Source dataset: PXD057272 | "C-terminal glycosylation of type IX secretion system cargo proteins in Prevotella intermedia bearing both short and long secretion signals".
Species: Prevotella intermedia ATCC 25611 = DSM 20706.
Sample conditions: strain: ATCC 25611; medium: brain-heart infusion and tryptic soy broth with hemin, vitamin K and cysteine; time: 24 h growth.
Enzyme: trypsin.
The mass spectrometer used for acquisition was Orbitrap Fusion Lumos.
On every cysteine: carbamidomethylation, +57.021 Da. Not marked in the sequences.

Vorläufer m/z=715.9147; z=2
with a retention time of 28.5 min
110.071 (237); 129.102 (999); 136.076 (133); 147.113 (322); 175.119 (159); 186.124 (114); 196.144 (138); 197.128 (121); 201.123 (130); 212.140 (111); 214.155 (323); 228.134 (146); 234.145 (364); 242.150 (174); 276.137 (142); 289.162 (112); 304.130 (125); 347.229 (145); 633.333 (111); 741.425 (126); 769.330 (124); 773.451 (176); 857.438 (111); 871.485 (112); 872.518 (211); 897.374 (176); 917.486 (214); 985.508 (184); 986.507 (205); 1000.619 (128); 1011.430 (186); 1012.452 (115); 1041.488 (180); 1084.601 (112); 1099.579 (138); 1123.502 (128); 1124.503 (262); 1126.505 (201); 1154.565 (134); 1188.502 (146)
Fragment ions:
| m/z | ion |
|---|---|
| 129.102 | y1-H2O |
| 234.145 | y2 |
| 147.113 | y1 |
| 872.518 | y8 |
| 773.451 | y7 |
| 347.229 | y3 |
| 201.123 | b2 |
| 1000.619 | y9 |
| 871.485 | b8 |
| 1084.601 | b10 |
Candidates, best first:
  LSTEKVNVNVISK: 99%
Mods: none | Monoisotopic mass: 1429.8140 Da | Precursor mass error: +0.6 ppm | Protein: Translation initiation factor IF-2 (infB, A0A2D3LIT6) | Protein positions: 785-797 | Taxon: Prevotella intermedia | Measured neutral mass: 1429.815 Da | Stretches of unproven order: L1-S2, T3-E4, N7-V8, N9-V10
Apparently also in the isolation window: SRGVIIDEATGKGVQGVTSNR/3 at m/z 715.39, with y1 175.119, y2 289.162, y6 633.333, b7 741.425, y9 917.486, b11 1099.579